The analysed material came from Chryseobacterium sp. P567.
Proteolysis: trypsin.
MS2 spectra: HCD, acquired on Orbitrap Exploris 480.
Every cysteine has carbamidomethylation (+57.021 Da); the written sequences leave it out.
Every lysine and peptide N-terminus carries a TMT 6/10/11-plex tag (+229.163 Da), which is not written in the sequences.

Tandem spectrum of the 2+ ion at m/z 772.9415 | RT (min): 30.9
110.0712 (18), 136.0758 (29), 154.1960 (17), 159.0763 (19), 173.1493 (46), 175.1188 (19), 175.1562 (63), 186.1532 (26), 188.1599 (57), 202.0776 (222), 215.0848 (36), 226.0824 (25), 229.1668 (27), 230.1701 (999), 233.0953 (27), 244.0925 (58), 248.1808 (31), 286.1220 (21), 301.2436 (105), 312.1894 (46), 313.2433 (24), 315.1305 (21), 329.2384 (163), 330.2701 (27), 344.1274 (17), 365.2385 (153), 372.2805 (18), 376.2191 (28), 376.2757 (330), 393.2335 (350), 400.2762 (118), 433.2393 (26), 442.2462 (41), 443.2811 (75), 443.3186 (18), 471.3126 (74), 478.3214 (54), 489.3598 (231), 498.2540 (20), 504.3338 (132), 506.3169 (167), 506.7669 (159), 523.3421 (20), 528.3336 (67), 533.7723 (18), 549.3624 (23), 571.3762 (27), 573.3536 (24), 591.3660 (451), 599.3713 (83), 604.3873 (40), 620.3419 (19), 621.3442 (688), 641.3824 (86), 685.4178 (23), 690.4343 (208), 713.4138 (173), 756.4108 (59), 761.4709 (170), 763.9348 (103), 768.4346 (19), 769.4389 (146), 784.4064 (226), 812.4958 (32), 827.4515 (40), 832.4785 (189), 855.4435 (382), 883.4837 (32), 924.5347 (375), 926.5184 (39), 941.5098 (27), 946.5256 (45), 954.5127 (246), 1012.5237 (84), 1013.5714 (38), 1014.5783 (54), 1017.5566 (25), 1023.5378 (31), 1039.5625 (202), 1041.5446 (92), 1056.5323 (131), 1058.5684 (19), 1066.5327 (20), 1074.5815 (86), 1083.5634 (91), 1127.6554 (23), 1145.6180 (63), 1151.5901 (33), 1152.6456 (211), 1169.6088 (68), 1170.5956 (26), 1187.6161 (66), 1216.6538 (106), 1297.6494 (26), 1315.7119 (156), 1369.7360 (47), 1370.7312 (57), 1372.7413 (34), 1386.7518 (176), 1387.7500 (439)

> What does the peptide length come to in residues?
Its length is 9 residues.

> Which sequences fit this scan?
YLDYAVSQK
Probability: 0.99

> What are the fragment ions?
{"y1": 376.2757, "y2": 504.3338, "y3": 591.3660, "y4": 690.4343, "y5": 761.4709, "y6": 924.5347, "y7": 1039.5625, "y8": 1152.6456, "b1": 393.2335, "b2": 506.3169, "b3": 621.3442, "b4": 784.4064, "b5": 855.4435, "b6": 954.5127, "b7": 1041.5446, "b8": 1169.6088, "y3-H2O": 573.3536, "b7-H2O": 1023.5378, "b8-H2O": 1151.5901, "a1": 365.2385, "a2": 478.3214, "a4": 756.4108, "a5": 827.4515, "a6": 926.5184, "precursor-H2O 2+": 763.9348, "imm(Y)": 136.0758, "whole tag": 230.1701}

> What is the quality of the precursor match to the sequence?
m/z (calc) = 772.9399; error = +2.1 ppm.